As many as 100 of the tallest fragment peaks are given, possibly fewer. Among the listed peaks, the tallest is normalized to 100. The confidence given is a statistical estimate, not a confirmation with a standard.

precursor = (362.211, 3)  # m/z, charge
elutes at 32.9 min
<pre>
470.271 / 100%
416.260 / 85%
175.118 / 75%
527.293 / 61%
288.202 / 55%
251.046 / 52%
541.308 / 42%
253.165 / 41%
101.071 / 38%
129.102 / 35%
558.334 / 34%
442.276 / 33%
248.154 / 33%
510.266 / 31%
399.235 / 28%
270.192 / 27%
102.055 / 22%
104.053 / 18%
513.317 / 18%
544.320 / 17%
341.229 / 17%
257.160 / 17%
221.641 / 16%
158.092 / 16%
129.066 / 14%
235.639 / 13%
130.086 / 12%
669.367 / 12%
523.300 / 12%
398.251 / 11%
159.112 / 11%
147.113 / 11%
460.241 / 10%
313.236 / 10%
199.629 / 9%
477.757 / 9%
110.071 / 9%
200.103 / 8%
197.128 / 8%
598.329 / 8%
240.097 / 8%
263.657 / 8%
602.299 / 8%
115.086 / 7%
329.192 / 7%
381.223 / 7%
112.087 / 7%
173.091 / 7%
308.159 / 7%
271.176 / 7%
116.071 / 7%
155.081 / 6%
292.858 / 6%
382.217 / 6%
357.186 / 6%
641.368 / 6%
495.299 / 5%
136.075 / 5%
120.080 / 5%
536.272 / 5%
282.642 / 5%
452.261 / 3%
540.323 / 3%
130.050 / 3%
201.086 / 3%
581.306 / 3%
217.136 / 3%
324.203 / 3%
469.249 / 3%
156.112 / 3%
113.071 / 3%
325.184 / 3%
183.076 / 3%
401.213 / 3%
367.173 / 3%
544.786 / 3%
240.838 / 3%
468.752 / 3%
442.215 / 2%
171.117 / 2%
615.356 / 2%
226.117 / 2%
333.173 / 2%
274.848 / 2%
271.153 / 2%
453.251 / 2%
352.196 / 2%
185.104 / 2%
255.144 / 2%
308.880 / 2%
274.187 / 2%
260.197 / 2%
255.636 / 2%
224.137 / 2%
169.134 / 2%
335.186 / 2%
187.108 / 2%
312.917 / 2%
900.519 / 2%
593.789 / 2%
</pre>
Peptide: LRAEAQQLR - very strong
Mods: none
Molecular formula: C45H81N17O14
Share of listed intensity explained: 62%
Protein's organism: Mus musculus
Precursor neutral mass: 1083.611 Da
Order taken from the database: L1-R2
Ion assignments: 470.27 b4, 416.26 y3, 175.12 y1, 527.29 y4-NH3, 288.20 y2, 541.31 b5, 253.17 b2-NH3, 101.07 immonium Q, 442.28 a4, 399.24 y3-NH3, 270.19 b2, 102.06 immonium E, 513.32 a5, 544.32 y4, 341.23 b3, 158.09 y1-NH3, 235.64 b4++, 669.37 b6, 523.30 b5-H2O, 398.25 y3-H2O, 313.24 a3, 477.76 y8-NH3++, 200.10 int. AQ, 598.33 y5-NH3, 112.09 immonium R-NH3, 173.09 int. AE-CO, 271.18 y2-NH3, 357.19 int. RAE, 641.37 a6, 452.26 b4-H2O, 201.09 int. AE, 324.20 b3-NH3, 183.08 int. AE-H2O, 171.12 b3++, 615.36 y5, 335.19 b6++

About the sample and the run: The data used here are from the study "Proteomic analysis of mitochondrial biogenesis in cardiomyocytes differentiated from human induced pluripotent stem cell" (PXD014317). Species listed for the study: Homo sapiens and Mus musculus. Conditions of this sample: material: heart; time: neonatal (postnatal day 1); extract: mitochondria-enriched protein extract. enzyme=trypsin. Mass spectrometer: Q Exactive.